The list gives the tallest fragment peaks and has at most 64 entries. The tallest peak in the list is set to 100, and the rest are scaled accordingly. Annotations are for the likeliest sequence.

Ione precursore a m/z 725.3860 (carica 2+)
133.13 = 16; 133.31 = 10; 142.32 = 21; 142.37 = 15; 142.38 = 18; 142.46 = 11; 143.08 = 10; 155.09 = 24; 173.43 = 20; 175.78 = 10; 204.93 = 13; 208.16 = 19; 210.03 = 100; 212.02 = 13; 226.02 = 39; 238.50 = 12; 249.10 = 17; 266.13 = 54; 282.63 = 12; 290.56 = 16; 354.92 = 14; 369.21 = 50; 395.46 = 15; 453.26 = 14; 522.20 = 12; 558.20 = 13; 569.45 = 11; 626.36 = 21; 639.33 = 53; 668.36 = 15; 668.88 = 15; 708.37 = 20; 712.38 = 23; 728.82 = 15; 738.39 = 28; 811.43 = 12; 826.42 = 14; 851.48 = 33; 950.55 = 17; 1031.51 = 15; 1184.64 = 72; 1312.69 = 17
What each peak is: {"208.16": "y2", "453.26": "y5", "639.33": "y7", "738.39": "y8", "851.48": "y9", "950.55": "y10", "1184.64": "y12", "1312.69": "y13", "266.13": "b2", "712.38": "b6", "811.43": "b7", "133.13": "y1-H2O", "249.10": "b2-NH3"}
Possible sequences:
1. HQSFVLVGETGSGK(+4.03)	99%
Mods: a SILAC label on K14
Chemical formula: C63H96[2H]4N18O21
Error: +0.9 ppm
Bond coverage: 8 of 13
Protein: ATP-dependent RNA helicase DHX15 (DHX15, O43143)
Neutral mass: 1448.757 Da
Order taken from the database: S3-F4, G8-E9, T10-S12, G13-K14

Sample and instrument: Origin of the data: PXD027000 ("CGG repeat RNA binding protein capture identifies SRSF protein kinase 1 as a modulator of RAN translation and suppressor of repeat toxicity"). organism=Homo sapiens. The sample: strain: HEK293T; material: cells; extract: FLAG pull-down of PP7-tagged RNA. Cleavage enzyme: trypsin. Acquisition details: instrument Orbitrap Fusion, fragmentation HCD.